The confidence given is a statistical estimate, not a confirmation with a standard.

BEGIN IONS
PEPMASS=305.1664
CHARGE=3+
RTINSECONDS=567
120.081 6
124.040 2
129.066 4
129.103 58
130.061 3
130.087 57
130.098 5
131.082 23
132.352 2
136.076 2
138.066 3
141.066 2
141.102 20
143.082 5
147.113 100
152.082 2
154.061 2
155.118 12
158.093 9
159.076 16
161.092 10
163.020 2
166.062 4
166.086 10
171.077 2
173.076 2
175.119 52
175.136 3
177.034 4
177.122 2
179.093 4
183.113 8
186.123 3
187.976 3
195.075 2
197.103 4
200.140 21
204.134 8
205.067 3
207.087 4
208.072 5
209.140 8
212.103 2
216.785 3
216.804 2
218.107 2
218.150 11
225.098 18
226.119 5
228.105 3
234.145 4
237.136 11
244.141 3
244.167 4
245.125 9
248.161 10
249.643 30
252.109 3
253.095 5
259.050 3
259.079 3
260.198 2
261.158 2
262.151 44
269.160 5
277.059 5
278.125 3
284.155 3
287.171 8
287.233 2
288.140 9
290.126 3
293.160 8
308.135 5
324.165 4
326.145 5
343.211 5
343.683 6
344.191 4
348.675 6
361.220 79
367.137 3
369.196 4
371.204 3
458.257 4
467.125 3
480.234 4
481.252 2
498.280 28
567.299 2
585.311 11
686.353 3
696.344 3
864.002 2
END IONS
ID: NITSHVSR [very high, 99%]
Modified residues: none
Formula: C37H64N14O13
Bond coverage: 6 of 7
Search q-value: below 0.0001
Observed mass: 912.477 Da
Stretches of unproven order: N1-I2
Peak labels:
175.119 → y(1)
262.151 → y(2)
361.220 → y(3)
498.280 → y(4)
249.643 → y(4)^2
585.311 → y(5)
293.160 → y(5)^2
686.353 → y(6)
343.683 → y(6)^2
158.093 → y(1)-NH3
244.141 → y(2)-H2O
245.125 → y(2)-NH3
343.211 → y(3)-H2O
344.191 → y(3)-NH3
481.252 → y(4)-NH3
567.299 → y(5)-H2O
284.155 → y(5)-H2O^2
200.140 → a(2)
308.135 → internal-TSH-H2O
324.165 → internal-SHV
326.145 → internal-TSH

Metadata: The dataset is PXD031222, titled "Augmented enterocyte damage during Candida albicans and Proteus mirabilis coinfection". The study covers Candida albicans and Proteus mirabilis HI4320. Experimental condition: strain: HI4320; medium: KBM cell culture medium; treatment: none (unconditioned medium); time: 5 h. Protease for the digest: trypsin. Analysis was carried out on Q Exactive HF.